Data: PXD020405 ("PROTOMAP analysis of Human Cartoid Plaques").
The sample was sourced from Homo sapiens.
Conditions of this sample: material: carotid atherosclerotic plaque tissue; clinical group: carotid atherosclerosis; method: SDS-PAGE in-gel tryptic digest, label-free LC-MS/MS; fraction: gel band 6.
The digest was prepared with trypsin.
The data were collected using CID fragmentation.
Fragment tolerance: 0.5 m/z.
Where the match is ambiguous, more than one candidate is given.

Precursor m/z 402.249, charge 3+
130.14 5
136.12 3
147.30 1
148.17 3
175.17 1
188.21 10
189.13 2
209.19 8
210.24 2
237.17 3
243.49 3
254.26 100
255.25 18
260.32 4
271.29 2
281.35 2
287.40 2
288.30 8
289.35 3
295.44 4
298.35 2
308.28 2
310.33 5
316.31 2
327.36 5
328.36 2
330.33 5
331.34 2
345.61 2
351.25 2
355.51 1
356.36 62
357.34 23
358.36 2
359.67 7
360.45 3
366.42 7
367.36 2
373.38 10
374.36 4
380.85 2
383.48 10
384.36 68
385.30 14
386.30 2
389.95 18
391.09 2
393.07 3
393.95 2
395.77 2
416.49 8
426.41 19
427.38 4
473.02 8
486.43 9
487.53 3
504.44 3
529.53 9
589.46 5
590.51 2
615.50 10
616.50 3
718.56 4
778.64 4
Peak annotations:
y3-NH3 356.36
b4 426.41
y6++ 389.95
y5 615.50
y3 373.38
y4 486.43
b9++ 529.53
b8++ 473.02
b7++ 416.49
b3-NH3 310.33
b5 589.46
b3 327.36
y1-NH3 130.14
y2 260.32
b4 M+1 427.38
y6 778.64
b5++ 295.44
b6 718.56
imm Y 136.12
y4 M+1 487.53
y5 M+1 616.50
b5 M+1 590.51
Top candidate: RLGVYELLLK at M+1
Probability: 60%
Other possibilities: R[Deamidated]LGVYELLLK [25%]
A deamidated peptide is hard to tell from a heavier isotope of the unmodified one.
Protein: Inter-alpha-trypsin inhibitor heavy chain H4 (ITIH4, Q14624)